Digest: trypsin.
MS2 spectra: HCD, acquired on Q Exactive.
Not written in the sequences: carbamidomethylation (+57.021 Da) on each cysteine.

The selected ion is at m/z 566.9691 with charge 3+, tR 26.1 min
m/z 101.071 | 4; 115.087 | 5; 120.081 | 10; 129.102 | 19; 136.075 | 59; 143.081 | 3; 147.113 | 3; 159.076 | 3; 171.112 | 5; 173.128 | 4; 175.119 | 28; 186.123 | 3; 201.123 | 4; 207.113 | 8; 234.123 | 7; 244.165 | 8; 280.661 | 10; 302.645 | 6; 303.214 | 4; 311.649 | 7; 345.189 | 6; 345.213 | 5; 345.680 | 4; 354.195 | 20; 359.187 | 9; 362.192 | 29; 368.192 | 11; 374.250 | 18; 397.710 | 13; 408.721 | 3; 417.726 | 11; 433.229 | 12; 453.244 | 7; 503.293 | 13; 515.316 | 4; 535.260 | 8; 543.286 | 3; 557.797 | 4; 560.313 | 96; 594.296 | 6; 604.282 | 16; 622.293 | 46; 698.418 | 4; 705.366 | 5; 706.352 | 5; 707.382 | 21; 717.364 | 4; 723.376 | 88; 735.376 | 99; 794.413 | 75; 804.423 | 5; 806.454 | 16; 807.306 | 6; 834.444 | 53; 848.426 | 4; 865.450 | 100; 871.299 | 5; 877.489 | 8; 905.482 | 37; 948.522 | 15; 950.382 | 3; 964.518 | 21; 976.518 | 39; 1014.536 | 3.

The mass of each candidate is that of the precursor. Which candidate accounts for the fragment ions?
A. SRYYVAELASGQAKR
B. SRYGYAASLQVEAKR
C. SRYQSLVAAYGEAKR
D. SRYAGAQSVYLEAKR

Result: C, SRYQSLVAAYGEAKR.

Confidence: 99%
Peak annotations: 175.119 [y_1+]; 303.214 [y_2+]; 374.250 [y_3+]; 503.293 [y_4+]; 560.313 [y_5+]; 280.661 [y_5++]; 723.376 [y_6+]; 362.192 [y_6++]; 794.413 [y_7+]; 397.710 [y_7++]; 865.450 [y_8+]; 433.229 [y_8++]; 964.518 [y_9+]; 535.260 [b_4+]; 622.293 [b_5+]; 311.649 [b_5++]; 735.376 [b_6+]; 368.192 [b_6++]; 834.444 [b_7+]; 417.726 [b_7++]; 905.482 [b_8+]; 453.244 [b_8++]; 976.518 [b_9+]; 543.286 [y_5-NH3+]; 705.366 [y_6-H2O+]; 706.352 [y_6-NH3+]; 848.426 [y_8-NH3+]; 604.282 [b_5-H2O+]; 302.645 [b_5-H2O++]; 717.364 [b_6-H2O+]; 359.187 [b_6-H2O++]; 408.721 [b_7-H2O++]; 594.296 [a_5+]; 707.382 [a_6+]; 806.454 [a_7+]; 877.489 [a_8+]; 948.522 [a_9+]; 115.087 [internal AA-CO]; 143.081 [internal AA]; 171.112 [internal VA]; 173.128 [internal SL-CO]; 201.123 [internal SL]; 101.071 [imm Q]; 136.075 [imm Y]